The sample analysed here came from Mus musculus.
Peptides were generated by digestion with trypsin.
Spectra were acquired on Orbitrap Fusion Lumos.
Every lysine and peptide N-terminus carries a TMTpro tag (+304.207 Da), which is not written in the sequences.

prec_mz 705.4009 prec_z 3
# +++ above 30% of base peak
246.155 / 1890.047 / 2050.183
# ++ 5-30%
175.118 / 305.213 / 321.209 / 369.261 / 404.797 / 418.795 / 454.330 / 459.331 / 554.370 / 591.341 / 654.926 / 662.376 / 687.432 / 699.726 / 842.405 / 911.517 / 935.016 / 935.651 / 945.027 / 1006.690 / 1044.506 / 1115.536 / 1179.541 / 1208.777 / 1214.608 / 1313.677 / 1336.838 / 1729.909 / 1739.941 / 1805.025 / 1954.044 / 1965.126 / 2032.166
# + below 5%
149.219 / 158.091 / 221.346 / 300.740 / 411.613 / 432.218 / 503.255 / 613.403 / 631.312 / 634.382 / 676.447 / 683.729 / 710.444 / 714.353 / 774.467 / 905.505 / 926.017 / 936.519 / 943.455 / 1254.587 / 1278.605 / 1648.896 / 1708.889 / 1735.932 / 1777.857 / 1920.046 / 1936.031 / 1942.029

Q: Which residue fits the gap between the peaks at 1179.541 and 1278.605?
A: Subtraction gives 99.064, which matches the residue mass of valine (V) (99.068).

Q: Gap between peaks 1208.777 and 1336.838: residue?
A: A gap of 128.061 fits glutamine (Q), residue mass 128.059.

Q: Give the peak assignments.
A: 246.155 y_2; 935.651 b_3; 1336.838 b_7; 418.795 b_2++; 1805.025 b_12-CH4SO; 1214.608 y_12-CH4SO; 1006.690 b_4; 1115.536 y_11-CH4SO; 369.261 b_1++; 1313.677 y_13-CH4SO; 305.213 cleaved tag; 554.370 b_5++; 175.118 y_1; 1044.506 y_10-CH4SO; 699.726 p-NH3+++; 1179.541 y_11; 842.405 y_8-CH4SO; 1208.777 b_6; 935.016 b_12++; 714.353 y_7-CH4SO; 943.455 y_9-CH4SO; 631.312 y_6; 1278.605 y_12; 432.218 y_4; 158.091 y_1-NH3; 926.017 b_12-H2O++; 503.255 y_5

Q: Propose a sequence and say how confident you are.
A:
  KVVATTQM[Oxidation]QAADAR, probability 99%

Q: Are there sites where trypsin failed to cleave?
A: 1, after K1.

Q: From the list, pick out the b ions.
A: b1, b2, b3, b4, b5, b6, b7 and b12.